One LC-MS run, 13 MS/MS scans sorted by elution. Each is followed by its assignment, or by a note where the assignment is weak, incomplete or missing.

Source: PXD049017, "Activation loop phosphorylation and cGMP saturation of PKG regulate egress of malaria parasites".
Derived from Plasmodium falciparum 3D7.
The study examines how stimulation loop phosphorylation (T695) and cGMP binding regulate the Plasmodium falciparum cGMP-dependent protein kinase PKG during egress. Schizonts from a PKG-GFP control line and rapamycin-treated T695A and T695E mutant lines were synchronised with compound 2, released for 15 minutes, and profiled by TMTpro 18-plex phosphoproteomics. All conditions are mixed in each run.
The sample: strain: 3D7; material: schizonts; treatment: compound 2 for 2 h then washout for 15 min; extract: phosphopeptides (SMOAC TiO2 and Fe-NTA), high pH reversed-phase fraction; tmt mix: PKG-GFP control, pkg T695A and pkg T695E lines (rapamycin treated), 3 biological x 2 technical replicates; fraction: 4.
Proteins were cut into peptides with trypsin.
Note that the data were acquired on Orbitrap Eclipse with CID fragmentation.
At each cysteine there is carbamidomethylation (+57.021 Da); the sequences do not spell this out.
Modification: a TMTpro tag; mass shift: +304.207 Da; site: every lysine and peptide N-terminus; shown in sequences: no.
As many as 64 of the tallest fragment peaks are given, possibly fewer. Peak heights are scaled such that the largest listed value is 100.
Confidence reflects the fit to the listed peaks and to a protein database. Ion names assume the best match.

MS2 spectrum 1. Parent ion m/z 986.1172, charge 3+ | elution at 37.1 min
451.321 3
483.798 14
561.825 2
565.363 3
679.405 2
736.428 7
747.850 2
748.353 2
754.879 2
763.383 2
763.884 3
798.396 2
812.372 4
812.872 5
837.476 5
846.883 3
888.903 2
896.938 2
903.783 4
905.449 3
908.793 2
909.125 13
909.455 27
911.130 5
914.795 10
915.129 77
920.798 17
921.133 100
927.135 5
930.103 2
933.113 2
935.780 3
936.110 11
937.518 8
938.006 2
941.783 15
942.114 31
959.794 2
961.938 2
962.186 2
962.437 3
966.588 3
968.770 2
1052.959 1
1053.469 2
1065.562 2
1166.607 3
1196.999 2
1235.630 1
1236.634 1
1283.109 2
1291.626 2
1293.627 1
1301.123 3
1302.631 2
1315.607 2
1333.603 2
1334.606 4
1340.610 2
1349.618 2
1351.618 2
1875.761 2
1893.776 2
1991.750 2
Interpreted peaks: {"y(1) +K": 451.321, "y(2) +N": 565.363, "y(3) +N": 679.405, "y(4) +G": 736.428, "y(5) +T": 837.476, "y(7) +NN": 1065.562, "y(8) +T": 1166.607, "y(9) +S[Phospho]": 1333.603, "b(3) +KND": 966.588, "b(3)²⁺": 483.798, "b(7)²⁺": 747.850, "b(8)²⁺ +E": 812.372, "y(9)-H3PO4": 1235.630, "y(9)-H2O": 1315.607, "b(5)-H3PO4²⁺": 561.825, "b(8)-H3PO4²⁺": 763.383, "b(9)-H3PO4²⁺": 846.883, "b(7)²⁺ isotope": 748.353, "b(8)-H3PO4²⁺ isotope": 763.884, "b(8)²⁺ isotope": 812.872, "y(9)-H3PO4 isotope": 1236.634}
First choice: KNDSS[Phospho]CNES[Phospho]TNNTGNNK
Match probability: 55%
Runners-up: KNDS[Phospho]SCNES[Phospho]TNNTGNNK, 35%
Protein's organism: Plasmodium falciparum

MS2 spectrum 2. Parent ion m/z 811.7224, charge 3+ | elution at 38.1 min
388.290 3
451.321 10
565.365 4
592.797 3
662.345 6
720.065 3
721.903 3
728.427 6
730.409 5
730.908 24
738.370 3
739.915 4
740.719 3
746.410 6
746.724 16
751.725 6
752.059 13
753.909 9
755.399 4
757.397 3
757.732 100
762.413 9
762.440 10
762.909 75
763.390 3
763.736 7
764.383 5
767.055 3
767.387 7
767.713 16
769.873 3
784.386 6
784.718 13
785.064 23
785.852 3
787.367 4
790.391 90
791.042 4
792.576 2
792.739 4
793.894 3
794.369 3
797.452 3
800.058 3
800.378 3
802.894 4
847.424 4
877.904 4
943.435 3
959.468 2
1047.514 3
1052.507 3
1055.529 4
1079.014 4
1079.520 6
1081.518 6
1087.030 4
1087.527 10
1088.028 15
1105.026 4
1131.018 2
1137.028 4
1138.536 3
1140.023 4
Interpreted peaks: {"y(1) +K": 451.321, "y(2) +N": 565.365, "y(3) +Y": 728.427, "b(3) +NNE": 662.345, "b(5) +QG": 847.424, "b(10)²⁺": 769.873, "y(4)-H3PO4": 797.452, "y(11)-NH3²⁺": 877.904, "p-CH4SO³⁺": 790.391}
First choice: NNEQGPYM[Oxidation]QRS[Phospho]YNK
Match probability: 95%
Runners-up: none in contention
Molecular formula: C88[13C]14H160N25[15N]4O35PS
Monoisotopic mass: 2432.1441 Da
Protein's organism: Plasmodium falciparum
Order not fixed by the main ion series: N1-E3, Q4-G5, P6-R10

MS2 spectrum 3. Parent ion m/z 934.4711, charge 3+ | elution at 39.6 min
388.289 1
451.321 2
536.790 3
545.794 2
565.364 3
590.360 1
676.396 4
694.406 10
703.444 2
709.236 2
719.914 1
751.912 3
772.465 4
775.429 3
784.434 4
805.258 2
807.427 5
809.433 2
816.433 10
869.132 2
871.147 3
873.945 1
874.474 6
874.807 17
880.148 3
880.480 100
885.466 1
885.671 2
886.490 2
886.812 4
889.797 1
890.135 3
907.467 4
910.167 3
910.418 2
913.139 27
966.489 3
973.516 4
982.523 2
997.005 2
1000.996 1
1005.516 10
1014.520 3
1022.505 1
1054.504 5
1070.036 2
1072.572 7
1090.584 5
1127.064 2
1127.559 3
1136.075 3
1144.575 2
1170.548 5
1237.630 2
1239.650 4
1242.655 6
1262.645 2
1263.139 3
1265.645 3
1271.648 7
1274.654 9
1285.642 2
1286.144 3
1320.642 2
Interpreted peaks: {"y(1) +K": 451.321, "y(2) +N": 565.364, "y(3) +E": 694.406, "y(4) +D": 809.433, "y(7)²⁺ +NM[Oxidation]K": 751.912, "y(8)²⁺ +E": 816.433, "y(9)²⁺ +D": 873.945, "y(11)²⁺ +NA": 966.489, "b(2) +ER": 590.360, "b(3) +I": 703.444, "b(7)": 1170.548, "b(12)²⁺": 1054.504, "y(3)-H2O": 676.396, "y(7)-CH4SO²⁺": 719.914, "y(8)-CH4SO²⁺": 784.434, "y(8)-H2O²⁺": 807.427, "y(12)-H3PO4²⁺": 1000.996, "b(4)-H3PO4": 772.465, "b(7)-H3PO4": 1072.572, "b(7)-H3PO4²⁺": 536.790, "b(12)-H3PO4²⁺": 1005.516, "b(13)-H3PO4²⁺": 1070.036, "b(14)-H3PO4²⁺": 1127.064, "p-CH4SO³⁺": 913.139, "b(14)-H3PO4²⁺ isotope": 1127.559}
First choice: ERIS[Phospho]NADENM[Oxidation]KDENK
Match probability: 99%
Runners-up: none in contention
Molecular formula: C94[13C]21H193N26[15N]6O43PS
Monoisotopic mass: 2800.3884 Da
Protein's organism: Plasmodium falciparum
Order not fixed by the main ion series: E1-R2, N5-A6, N9-K11

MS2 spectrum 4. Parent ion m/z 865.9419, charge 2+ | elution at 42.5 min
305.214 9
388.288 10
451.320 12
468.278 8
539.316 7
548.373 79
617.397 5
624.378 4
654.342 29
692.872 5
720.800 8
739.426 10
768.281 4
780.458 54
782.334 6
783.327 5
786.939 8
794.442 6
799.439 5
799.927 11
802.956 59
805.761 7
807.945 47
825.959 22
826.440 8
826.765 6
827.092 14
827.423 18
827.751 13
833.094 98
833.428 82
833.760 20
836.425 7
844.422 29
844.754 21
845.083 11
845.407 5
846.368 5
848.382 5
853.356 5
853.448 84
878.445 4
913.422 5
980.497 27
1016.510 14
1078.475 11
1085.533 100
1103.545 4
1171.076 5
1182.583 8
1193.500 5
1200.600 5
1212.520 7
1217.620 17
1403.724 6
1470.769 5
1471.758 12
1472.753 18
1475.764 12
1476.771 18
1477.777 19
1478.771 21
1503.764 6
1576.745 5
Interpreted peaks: {"y(1) +K": 451.320, "y(2) +P": 548.373, "b(1) +Y": 468.278, "b(2) +R": 624.378, "b(4) +ND": 853.448, "b(5) +Y": 1016.510, "y(3)-H3PO4": 617.397, "y(4)-H3PO4": 780.458, "b(4)-NH3": 836.425, "b(6)-H3PO4": 1085.533, "b(7)-H3PO4": 1182.583, "intact tag": 305.214}
First choice: YRNDYS[Phospho]PK
Match probability: 99%
Runners-up: none in contention
Molecular formula: C62[13C]14H118N15[15N]4O24P
Monoisotopic mass: 1729.8686 Da
Protein's organism: Plasmodium falciparum
Order not fixed by the main ion series: N3-D4

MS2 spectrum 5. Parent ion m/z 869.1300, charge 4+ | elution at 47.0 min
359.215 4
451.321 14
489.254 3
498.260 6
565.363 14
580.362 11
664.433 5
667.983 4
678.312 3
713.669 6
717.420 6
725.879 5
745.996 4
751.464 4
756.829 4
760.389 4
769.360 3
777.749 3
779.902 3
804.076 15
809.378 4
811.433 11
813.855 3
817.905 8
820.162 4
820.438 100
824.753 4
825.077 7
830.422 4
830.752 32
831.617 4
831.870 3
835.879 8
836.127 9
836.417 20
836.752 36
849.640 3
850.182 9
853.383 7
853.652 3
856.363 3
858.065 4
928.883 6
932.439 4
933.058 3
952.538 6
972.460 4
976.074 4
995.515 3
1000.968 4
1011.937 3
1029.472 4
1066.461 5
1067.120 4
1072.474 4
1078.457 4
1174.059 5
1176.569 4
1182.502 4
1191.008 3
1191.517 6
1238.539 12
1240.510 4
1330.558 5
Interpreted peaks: {"y(1) +K": 451.321, "y(2) +E": 580.362, "y(3) +H": 717.420, "y(3)²⁺": 359.215, "y(5) +YD": 995.515, "y(5)²⁺": 498.260, "y(9)²⁺": 725.879, "y(10)²⁺ +S[Phospho]": 809.378, "y(15)³⁺": 745.996, "b(8)": 1238.539, "b(10)²⁺ +HH": 756.829, "b(11)²⁺ +N": 813.855, "b(13)²⁺ +DD": 928.883, "y(5)-H2O²⁺": 489.254, "y(10)-H3PO4²⁺": 760.389, "y(11)-H3PO4²⁺": 817.905, "y(13)-H3PO4²⁺": 932.439, "y(14)-H3PO4²⁺": 1000.968, "b(18)-H3PO4²⁺": 1191.008, "b(18)-H3PO4²⁺ isotope": 1191.517}
First choice: TNTCNNNDHHNDDS[Phospho]INLDYDHEK
Match probability: 99%
Runners-up: none in contention
Molecular formula: C126[13C]14H212N39[15N]4O56PS
Monoisotopic mass: 3472.4872 Da
Protein's organism: Plasmodium falciparum
Order not fixed by the main ion series: T1-D8, I15-D18, Y19-D20

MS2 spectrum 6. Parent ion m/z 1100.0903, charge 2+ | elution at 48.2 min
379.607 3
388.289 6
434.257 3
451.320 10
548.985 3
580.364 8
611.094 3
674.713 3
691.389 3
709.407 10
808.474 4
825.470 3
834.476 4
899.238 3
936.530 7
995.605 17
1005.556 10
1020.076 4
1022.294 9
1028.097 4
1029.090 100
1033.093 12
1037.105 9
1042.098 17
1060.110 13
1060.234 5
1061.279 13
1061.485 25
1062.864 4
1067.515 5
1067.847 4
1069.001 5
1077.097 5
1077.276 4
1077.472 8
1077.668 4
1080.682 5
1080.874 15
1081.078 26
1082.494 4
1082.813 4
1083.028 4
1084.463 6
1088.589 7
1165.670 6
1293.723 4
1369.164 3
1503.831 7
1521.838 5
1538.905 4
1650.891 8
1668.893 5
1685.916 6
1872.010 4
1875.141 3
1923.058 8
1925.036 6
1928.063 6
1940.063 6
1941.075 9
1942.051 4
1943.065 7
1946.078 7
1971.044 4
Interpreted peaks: {"y(1) +K": 451.320, "y(2) +E": 580.364, "y(3) +E": 709.407, "y(4) +V": 808.474, "y(5) +Q": 936.530, "b(1) +E": 434.257, "b(3) +EK": 995.605, "y(3)-H2O": 691.389, "y(6)-H3PO4": 1005.556, "y(8)-H3PO4": 1538.905, "y(9)-H3PO4²⁺": 834.476, "b(5)-H3PO4": 1165.670, "b(6)-H3PO4": 1293.723, "b(8)-H3PO4": 1521.838, "b(9)-H3PO4": 1650.891}
First choice: EEKTS[Phospho]QVEEK
Match probability: 95%
Runners-up: none in contention
Molecular formula: C73[13C]21H159N16[15N]6O34P
Monoisotopic mass: 2198.1653 Da
Protein's organism: Plasmodium falciparum
Order not fixed by the main ion series: E2-K3, T4-S5

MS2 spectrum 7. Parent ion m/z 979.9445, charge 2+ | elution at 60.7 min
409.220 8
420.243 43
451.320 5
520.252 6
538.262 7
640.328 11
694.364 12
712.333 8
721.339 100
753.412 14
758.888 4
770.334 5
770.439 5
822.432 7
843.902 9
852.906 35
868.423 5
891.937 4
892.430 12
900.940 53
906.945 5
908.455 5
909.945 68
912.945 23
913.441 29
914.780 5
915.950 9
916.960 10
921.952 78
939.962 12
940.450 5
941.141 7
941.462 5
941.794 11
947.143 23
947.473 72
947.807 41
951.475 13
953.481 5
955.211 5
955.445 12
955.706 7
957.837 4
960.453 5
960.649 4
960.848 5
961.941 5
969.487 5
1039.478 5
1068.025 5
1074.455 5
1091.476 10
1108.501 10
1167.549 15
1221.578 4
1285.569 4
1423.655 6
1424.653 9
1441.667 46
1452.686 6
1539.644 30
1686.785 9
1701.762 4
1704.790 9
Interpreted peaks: {"y(3) +YAR": 409.220, "y(4) +E": 538.262, "y(5) +R": 694.364, "y(12)": 1539.644, "y(12)²⁺": 770.334, "b(1) +D": 420.243, "b(3) +GY": 640.328, "b(4) +L": 753.412, "b(6) +SE": 969.487, "y(4)-H2O": 520.252, "y(7)-H3PO4": 892.430, "y(9)-H3PO4": 1108.501, "y(10)-H3PO4": 1221.578, "y(12)-H3PO4": 1441.667, "y(12)-H3PO4²⁺": 721.339, "b(5)-H2O": 822.432, "b(6)-H2O": 951.475, "b(8)-H3PO4": 1167.549, "b(10)-H3PO4": 1452.686, "b(12)-H3PO4": 1686.785, "b(12)-H3PO4²⁺": 843.902}
First choice: DGYLSES[Phospho]EREYAR
Match probability: 95%
Runners-up: none in contention
Molecular formula: C74[13C]7H125N20[15N]2O32P
Monoisotopic mass: 1957.8743 Da
Protein's organism: Plasmodium falciparum
Order not fixed by the main ion series: G2-Y3, S5-E6, S7-E8, Y11-R13

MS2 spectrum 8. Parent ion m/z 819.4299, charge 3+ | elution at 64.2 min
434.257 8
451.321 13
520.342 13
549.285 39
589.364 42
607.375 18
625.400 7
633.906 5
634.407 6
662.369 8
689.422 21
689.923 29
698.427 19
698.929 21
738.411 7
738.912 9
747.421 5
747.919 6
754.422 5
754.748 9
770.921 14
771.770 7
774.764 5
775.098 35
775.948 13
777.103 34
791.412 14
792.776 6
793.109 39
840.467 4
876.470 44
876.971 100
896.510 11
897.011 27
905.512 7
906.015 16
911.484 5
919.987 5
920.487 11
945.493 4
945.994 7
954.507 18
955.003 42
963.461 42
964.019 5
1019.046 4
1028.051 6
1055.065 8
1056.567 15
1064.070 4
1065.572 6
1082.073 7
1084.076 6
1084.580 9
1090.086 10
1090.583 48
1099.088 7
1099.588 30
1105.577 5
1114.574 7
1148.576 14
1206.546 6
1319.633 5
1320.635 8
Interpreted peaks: {"y(1) +K": 451.321, "y(7)²⁺": 747.421, "y(11)²⁺": 954.507, "b(1) +E": 434.257, "b(2) +D": 549.285, "b(3) +I": 662.369, "b(4) +E": 791.412, "b(6) +GD": 963.461, "b(8) +EN": 1206.546, "b(9) +L": 1319.633, "b(10)²⁺ +K": 876.470, "b(11)²⁺ +S": 919.987, "y(2)-H3PO4": 520.342, "y(3)-H3PO4": 607.375, "y(6)-H3PO4²⁺": 633.906, "y(7)-H3PO4²⁺": 698.427, "y(7)-H2O²⁺": 738.411, "y(11)-H3PO4²⁺": 905.512, "y(11)-H2O²⁺": 945.493, "y(11)-NH3²⁺": 945.994, "y(6)-H3PO4²⁺ isotope": 634.407, "y(7)-H3PO4²⁺ isotope": 698.929, "y(7)-H2O²⁺ isotope": 738.912, "y(7)²⁺ isotope": 747.919, "b(9) isotope": 1320.635}
First choice: EDIEGDENLKSS[Phospho]K
Match probability: 90%
Runners-up: EDIEGDENLKS[Phospho]SK, 10%
Molecular formula: C83[13C]21H174N19[15N]6O39P
Monoisotopic mass: 2455.2665 Da
Protein's organism: Plasmodium falciparum
Order not fixed by the main ion series: G5-D6, E7-N8

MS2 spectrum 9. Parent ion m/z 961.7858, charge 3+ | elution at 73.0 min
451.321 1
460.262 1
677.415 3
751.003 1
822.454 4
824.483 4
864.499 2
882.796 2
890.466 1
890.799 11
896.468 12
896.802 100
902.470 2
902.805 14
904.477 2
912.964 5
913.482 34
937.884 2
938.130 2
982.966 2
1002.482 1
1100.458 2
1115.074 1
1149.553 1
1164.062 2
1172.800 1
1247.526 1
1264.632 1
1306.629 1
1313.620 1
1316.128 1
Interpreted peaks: {"y(3) +RER": 460.262, "b(5)": 822.454}
First choice: STTLDS[Phospho]LYNKESS[Phospho]NDRER
Match probability: 15%
Runners-up: STTLDS[Phospho]LYNKES[Phospho]SNDRER, 15%; STTLDSLYNKES[Phospho]S[Phospho]NDRER, 5%

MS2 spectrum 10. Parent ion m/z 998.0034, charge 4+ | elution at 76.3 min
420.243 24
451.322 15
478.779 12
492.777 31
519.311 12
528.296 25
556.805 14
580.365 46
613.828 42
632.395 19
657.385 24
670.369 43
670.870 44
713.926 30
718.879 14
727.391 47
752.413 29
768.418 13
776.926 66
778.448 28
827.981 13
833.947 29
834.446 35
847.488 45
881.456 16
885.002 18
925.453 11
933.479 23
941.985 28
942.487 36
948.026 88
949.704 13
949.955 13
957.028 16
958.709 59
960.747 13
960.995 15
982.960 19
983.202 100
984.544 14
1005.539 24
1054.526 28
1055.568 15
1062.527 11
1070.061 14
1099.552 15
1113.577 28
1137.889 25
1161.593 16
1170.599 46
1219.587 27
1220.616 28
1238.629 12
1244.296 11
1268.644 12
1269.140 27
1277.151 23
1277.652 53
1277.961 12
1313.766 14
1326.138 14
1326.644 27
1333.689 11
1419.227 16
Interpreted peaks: {"y(1) +K": 451.322, "y(2) +E": 580.365, "y(4) +GD": 752.413, "y(5) +E": 881.456, "y(6) +K": 1313.766, "y(6)²⁺": 657.385, "y(7)²⁺ +I": 713.926, "y(8)²⁺ +E": 778.448, "y(9)²⁺ +V": 827.981, "y(10)²⁺ +N": 885.002, "b(1) +D": 420.243, "b(2) +V": 519.311, "b(3) +I": 632.395, "b(5) +TN": 847.488, "b(6) +H": 984.544, "b(6)²⁺": 492.777, "b(7)²⁺ +A": 528.296, "b(8)²⁺ +G": 556.805, "b(9)²⁺ +N": 613.828, "b(10)²⁺ +I": 670.369, "b(11)²⁺ +N": 727.391, "b(12)²⁺ +V": 776.926, "b(13)²⁺ +N": 833.947, "b(15)²⁺ +SE": 941.985, "y(12)-H3PO4²⁺": 948.026, "b(11)-NH3²⁺": 718.879, "b(12)-NH3²⁺": 768.418, "b(15)-NH3²⁺": 933.479, "b(10)²⁺ isotope": 670.870, "b(13)²⁺ isotope": 834.446, "b(15)²⁺ isotope": 942.487}
First choice: DVITNHAGNINVNSENGS[Phospho]NVEIKEGDEK
Match probability: 90%
Runners-up: DVITNHAGNINVNS[Phospho]ENGSNVEIKEGDEK, 10%
Molecular formula: C146[13C]21H274N41[15N]6O62P
Monoisotopic mass: 3987.9997 Da
Protein's organism: Plasmodium falciparum
Order not fixed by the main ion series: T4-N5, S14-E15, N16-S18, G25-D26

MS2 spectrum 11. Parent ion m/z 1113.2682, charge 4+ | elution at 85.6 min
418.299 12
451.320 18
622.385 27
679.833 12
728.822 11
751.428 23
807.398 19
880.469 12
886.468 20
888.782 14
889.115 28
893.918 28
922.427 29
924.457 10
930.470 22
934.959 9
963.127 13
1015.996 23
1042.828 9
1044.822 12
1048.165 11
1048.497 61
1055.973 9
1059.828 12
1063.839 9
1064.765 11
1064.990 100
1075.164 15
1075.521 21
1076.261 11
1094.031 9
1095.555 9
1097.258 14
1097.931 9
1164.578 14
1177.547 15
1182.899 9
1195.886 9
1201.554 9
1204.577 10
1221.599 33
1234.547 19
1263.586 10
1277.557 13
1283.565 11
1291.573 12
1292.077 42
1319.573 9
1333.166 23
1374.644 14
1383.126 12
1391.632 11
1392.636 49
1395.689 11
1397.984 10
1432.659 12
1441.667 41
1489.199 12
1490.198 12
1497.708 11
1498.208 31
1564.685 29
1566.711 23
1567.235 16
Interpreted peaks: {"y(1) +K": 451.320, "y(3) +GN": 622.385, "y(4) +E": 751.428, "y(5) +E": 880.469, "y(7) +NT": 1095.555, "y(9) +GS[Phospho]": 1319.573, "y(10)²⁺ +H": 728.822, "y(14)²⁺": 934.959, "b(1) +I": 418.299, "b(4) +NCD": 807.398, "b(5) +D": 922.427, "b(8) +NNL": 1263.586, "b(9) +E": 1392.636, "b(11) +GD": 1564.685, "b(20)²⁺": 1291.573, "b(22)²⁺ +SI": 1391.632, "b(24)²⁺ +VL": 1497.708, "y(8)-H3PO4": 1164.578, "y(9)-H3PO4": 1221.599, "y(10)-H3PO4²⁺": 679.833, "b(9)-H2O": 1374.644, "b(22)-NH3²⁺": 1383.126, "b(24)-NH3²⁺": 1489.199, "b(24)²⁺ isotope": 1498.208}
First choice: INCDDNNLEGDSFNVANRNDSIVLHGS[Phospho]NTEEGNK
Match probability: 80%
Runners-up: INCDDNNLEGDSFNVANRNDSIVLHGSNT[Phospho]EEGNK, 10%
Protein's organism: Plasmodium falciparum

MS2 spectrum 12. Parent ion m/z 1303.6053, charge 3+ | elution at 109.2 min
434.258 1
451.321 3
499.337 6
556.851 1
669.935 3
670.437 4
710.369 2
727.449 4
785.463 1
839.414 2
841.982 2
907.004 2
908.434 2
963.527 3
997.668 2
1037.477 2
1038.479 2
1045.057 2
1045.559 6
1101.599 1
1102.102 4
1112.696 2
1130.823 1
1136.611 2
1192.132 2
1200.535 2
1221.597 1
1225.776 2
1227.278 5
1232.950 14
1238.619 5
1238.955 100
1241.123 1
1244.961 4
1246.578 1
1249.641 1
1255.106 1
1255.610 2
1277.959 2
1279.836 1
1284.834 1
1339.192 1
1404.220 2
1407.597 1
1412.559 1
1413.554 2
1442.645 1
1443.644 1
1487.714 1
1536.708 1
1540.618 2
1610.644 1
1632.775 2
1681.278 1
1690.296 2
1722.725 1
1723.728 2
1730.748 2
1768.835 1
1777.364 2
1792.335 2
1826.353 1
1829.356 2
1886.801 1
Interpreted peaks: {"y(1) +K": 451.321, "y(3) +NK": 997.668, "y(3)²⁺": 499.337, "y(4) +D": 1112.696, "y(4)²⁺": 556.851, "y(5) +I": 1225.776, "y(6)²⁺ +I": 669.935, "y(7)²⁺ +D": 727.449, "y(9)²⁺ +ND": 841.982, "y(11)²⁺ +NE": 963.527, "y(12)²⁺ +Y": 1045.057, "y(13)²⁺ +I": 1101.599, "b(1) +E": 434.258, "b(3) +FE": 710.369, "b(4) +E": 839.414, "b(8)": 1412.559, "b(9) +Q": 1540.618, "b(5)-H3PO4": 908.434, "b(6)-H3PO4": 1037.477, "b(7)-H3PO4": 1200.535, "b(9)-H3PO4": 1442.645, "b(11)-H3PO4": 1722.725, "y(6)²⁺ isotope": 670.437, "b(6)-H3PO4 isotope": 1038.479, "b(8) isotope": 1413.554, "b(9)-H3PO4 isotope": 1443.644, "b(11)-H3PO4 isotope": 1723.728}
First choice: EFEES[Phospho]EYNQS[Phospho]IYNENDDIIDNKK
Match probability: 98%
Runners-up: none in contention
Molecular formula: C145[13C]21H255N33[15N]6O64P2
Monoisotopic mass: 3907.7900 Da
Protein's organism: Plasmodium falciparum
Order not fixed by the main ion series: F2-E3, S5-N8, N13-E14, N15-D16, N21-K22

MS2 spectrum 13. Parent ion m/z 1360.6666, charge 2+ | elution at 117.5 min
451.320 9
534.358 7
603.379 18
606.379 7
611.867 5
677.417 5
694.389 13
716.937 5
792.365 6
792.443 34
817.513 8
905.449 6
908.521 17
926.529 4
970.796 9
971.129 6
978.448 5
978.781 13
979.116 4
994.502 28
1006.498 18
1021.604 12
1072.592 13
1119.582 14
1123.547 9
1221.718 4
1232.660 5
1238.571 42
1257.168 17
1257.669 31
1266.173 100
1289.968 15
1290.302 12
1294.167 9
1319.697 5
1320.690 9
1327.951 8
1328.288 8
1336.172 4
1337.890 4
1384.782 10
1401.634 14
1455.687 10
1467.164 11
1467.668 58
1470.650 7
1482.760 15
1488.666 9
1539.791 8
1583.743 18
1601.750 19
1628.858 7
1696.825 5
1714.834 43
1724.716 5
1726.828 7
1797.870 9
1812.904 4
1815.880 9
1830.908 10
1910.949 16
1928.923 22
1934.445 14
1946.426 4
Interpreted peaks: {"y(1) +K": 451.320, "y(3) +CT[Phospho]": 792.365, "y(4) +L": 905.449, "y(5) +T": 1006.498, "y(6) +I": 1119.582, "y(7) +I": 1232.660, "y(8) +S": 1319.697, "y(9) +Y": 1482.760, "y(11) +ED": 1726.828, "b(3) +STL": 606.379, "b(4) +A": 677.417, "b(5) +D": 792.443, "b(7) +SD": 994.502, "b(8) +E": 1123.547, "b(9) +D": 1238.571, "b(10) +Y": 1401.634, "b(11) +S": 1488.666, "b(12) +I": 1601.750, "b(13) +I": 1714.834, "b(14) +T": 1815.880, "y(2)-H3PO4": 534.358, "y(3)-H3PO4": 694.389, "y(5)-H3PO4": 908.521, "y(6)-H3PO4": 1021.604, "y(8)-H3PO4": 1221.718, "y(9)-H3PO4": 1384.782, "y(11)-H3PO4": 1628.858, "y(13)-H3PO4": 1830.908, "b(11)-H2O": 1470.650, "b(12)-H2O": 1583.743, "b(13)-H2O": 1696.825, "b(14)-H2O": 1797.870, "b(15)-H2O": 1910.949}
First choice: STLADSDEDYSIITLCT[Phospho]K
Match probability: 99%
Runners-up: none in contention
Molecular formula: C101[13C]14H189N22[15N]4O44PS
Monoisotopic mass: 2719.3160 Da
Protein's organism: Plasmodium falciparum
Order not fixed by the main ion series: S1-L3, S6-D7, C16-T17